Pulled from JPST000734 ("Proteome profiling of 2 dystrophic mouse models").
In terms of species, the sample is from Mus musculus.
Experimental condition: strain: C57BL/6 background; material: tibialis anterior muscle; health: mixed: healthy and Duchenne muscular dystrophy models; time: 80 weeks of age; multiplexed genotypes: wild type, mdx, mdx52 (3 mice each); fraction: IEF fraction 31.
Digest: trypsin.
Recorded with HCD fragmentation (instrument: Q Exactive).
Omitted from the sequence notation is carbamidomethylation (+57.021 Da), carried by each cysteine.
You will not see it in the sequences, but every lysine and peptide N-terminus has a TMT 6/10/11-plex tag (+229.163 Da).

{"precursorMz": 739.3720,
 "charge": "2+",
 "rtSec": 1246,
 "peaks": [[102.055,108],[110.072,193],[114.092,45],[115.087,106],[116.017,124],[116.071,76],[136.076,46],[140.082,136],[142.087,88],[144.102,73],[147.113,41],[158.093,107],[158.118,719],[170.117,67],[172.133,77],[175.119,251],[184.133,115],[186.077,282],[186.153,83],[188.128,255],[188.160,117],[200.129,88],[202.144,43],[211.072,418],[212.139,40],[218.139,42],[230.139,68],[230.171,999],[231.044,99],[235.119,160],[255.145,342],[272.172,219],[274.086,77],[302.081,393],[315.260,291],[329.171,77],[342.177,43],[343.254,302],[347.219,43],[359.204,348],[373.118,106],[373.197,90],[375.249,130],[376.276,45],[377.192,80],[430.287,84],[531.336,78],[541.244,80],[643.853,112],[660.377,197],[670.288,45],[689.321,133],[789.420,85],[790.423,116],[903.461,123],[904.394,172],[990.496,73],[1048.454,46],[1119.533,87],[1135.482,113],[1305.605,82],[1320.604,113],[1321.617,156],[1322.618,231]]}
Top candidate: LSTEENSESPR
P(correct): 99%
Not ruled out: nothing close
Error: +2.4 ppm
Matched intensity: 41%
Cleavages seen: 10 of 10
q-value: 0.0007
Source protein: ADP-ribosylhydrolase like 1 (Adprhl1, A0A0N4SVK8)
Residues: 348-358
Species: Mus musculus
Stretches of unproven order: none
What each peak is: 175.12: y1 | 272.17: y2 | 359.20: y3 | 689.32: y6 | 1048.45: y9 | 1135.48: y10 | 343.25: b1 | 430.29: b2 | 531.34: b3 | 660.38: b4 | 789.42: b5 | 903.46: b6 | 990.50: b7 | 1119.53: b8 | 158.09: y1-NH3 | 255.15: y2-NH3 | 342.18: y3-NH3 | 315.26: a1 | 102.06: immonium E | 230.17: tag ion